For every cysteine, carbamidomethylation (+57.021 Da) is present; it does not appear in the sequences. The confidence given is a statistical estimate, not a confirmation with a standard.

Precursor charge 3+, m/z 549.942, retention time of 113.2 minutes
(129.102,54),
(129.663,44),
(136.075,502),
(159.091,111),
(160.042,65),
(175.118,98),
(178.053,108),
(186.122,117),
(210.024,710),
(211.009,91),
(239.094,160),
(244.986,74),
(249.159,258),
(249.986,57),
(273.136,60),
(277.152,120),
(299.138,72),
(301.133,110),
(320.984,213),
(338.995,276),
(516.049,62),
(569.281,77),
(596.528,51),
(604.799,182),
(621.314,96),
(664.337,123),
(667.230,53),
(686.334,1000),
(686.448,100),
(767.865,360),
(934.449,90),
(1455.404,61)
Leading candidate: IYYAWMRPGSFTR
Conf.: firm
Modifications: none
Calculated mass: 1646.8028 Da
Matched intensity: 53%
Bond coverage: 6 of 12
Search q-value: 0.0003
Neutral mass: 1646.804 Da
Peak annotations: 686.33 [y11++]; 136.08 [imm. Y]; 767.87 [y12++]; 249.16 [a2]; 604.80 [y10++]; 664.34 [y6]; 277.15 [b2]; 159.09 [imm. W]; 175.12 [y1]; 934.45 [y8-NH3]; 569.28 [y9++]

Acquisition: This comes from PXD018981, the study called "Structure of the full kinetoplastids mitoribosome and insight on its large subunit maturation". Species listed for the study: Leishmania tarentolae and Trypanosoma cruzi cruzi. Digestion: trypsin. Source instrument: Q Exactive.